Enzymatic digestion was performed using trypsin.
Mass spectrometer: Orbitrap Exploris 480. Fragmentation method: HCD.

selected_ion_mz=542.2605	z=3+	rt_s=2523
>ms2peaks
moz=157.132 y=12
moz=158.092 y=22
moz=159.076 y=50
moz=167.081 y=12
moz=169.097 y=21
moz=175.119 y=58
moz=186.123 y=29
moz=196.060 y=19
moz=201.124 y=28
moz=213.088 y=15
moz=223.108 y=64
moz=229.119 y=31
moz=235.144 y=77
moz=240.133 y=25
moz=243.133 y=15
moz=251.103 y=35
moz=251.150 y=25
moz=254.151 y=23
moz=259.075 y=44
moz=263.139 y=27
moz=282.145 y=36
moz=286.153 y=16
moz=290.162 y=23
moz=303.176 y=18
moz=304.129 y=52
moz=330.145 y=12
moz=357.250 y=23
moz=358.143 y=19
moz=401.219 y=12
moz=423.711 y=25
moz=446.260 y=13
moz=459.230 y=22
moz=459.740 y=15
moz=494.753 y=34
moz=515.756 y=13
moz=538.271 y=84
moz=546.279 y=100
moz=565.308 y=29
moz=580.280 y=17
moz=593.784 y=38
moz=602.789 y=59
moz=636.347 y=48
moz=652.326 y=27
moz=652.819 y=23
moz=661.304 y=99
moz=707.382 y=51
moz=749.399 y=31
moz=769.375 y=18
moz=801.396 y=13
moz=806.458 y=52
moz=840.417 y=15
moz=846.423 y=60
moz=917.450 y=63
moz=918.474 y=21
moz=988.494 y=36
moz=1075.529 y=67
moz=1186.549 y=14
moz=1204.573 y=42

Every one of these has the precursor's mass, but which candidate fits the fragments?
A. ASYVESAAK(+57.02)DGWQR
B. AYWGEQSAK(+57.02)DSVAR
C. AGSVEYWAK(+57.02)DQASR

The peptide is ASYVESAAK(+57.02)DGWQR (A).

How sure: fairly confident, 90%
Ions assigned:
546.28 y4
661.30 y5
538.27 y9^2+
235.14 YV-CO internal
1075.53 y9
223.11 SY-CO internal
917.45 y7
846.42 y6
602.79 y10^2+
175.12 y1
304.13 b3-H2O
159.08 b2
1204.57 y10
593.78 y10-H2O^2+
988.49 y8
251.10 SY internal
494.75 y8^2+
229.12 VE internal
201.12 VE-CO internal
652.33 y11^2+
263.14 YV internal
423.71 y6^2+
459.23 y7^2+
158.09 y1-NH3
303.18 y2
286.15 y2-NH3
1186.55 y10-H2O